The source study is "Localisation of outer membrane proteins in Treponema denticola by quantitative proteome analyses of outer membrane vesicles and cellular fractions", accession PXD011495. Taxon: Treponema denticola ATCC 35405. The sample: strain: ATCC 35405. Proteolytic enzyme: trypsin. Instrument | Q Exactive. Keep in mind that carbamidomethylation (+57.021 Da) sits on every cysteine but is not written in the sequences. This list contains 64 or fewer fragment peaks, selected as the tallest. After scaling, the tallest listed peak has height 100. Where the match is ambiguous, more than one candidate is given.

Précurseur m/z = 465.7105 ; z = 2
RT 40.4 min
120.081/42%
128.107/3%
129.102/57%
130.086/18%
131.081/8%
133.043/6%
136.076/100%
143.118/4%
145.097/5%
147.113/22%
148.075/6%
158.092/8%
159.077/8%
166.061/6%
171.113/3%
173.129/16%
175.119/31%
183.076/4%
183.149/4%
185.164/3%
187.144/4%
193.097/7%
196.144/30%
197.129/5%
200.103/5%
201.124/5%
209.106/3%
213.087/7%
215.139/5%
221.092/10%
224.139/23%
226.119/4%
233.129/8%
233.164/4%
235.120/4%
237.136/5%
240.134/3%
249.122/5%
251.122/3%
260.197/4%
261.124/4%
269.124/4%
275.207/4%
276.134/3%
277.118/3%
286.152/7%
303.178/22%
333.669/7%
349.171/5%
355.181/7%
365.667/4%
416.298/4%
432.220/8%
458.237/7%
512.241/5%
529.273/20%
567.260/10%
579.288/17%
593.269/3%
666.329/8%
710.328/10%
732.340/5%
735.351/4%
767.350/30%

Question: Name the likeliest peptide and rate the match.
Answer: YGMFEQR
Confidence: high, 99%
Close rivals: none in contention

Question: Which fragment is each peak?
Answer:
120.081  imm(F)
136.076  imm(Y)
158.092  y1-NH3
175.119  y1
193.097  a2
221.092  b2
249.122  internal FE-CO
277.118  internal FE
286.152  y2-NH3
303.178  y2
432.220  y3
579.288  y4
710.328  y5
767.350  y6

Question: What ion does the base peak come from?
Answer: The peak at m/z 136.076 is the ion imm(Y), which here means the immonium ion of tyrosine.

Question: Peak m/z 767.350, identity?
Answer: Ion: y6. m/z: 767.350. Corresponds to the last 6 residues (GMFEQR), charge 1+.

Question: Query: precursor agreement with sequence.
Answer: Using the theoretical m/z of 465.7105, one obtains an error of -0.1 ppm.

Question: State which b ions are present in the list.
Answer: b2.